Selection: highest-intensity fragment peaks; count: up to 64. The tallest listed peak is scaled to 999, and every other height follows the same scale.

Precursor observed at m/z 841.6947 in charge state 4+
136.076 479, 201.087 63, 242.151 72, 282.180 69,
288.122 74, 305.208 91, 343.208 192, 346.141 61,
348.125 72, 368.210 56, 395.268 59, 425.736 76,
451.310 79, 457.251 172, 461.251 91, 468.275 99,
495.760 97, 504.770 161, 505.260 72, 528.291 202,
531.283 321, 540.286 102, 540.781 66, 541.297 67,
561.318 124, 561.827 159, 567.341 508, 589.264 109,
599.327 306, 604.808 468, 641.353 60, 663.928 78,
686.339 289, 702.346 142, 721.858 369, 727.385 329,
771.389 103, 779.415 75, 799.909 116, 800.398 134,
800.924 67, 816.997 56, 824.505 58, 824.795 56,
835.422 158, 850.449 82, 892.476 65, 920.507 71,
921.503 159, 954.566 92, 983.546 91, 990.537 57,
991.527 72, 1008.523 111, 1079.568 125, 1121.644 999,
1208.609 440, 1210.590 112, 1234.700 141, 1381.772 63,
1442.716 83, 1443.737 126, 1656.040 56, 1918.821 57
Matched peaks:
y3: 343.208
y4: 457.251
y5: 528.291
y6: 599.327
y7: 727.385
y11: 1121.644
y11++: 561.318
y13: 1381.772
b1: 468.275
b2: 567.341
b4: 779.415
b5: 850.449
b6: 921.503
b7: 1008.523
b8: 1079.568
b9: 1208.609
b11: 1442.716
b7-H2O: 990.537
internal AE: 201.087
internal LQ: 242.151
internal LPA: 282.180
internal EAM[+15.9949]: 348.125
internal LPAI: 395.268
immonium Y: 136.076
Match: [+304.2054]-YVPDAASAEYAVGAIEAM[+15.9949]LPAILQAANPAR
Confidence: 99%
PTMs: an iTRAQ 8-plex tag on the N-terminus and oxidation on M18
Formula: C143[13C]7H239N38[15N]O46S
Precursor mass error: +0.3 ppm
Backbone bonds with an ion: 16 of 29
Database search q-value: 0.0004
Precursor neutral mass: 3362.750 Da
Stretches of unproven order: P3-D4, Y10-A11, V12-A17, M18-L19, P20-L23, P28-R30

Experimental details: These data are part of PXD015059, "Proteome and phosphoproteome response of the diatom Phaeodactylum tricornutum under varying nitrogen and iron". Source species: Phaeodactylum tricornutum. Conditions of this sample: material: cells. The protease here was trypsin. For these measurements the instrument was LTQ Orbitrap Velos.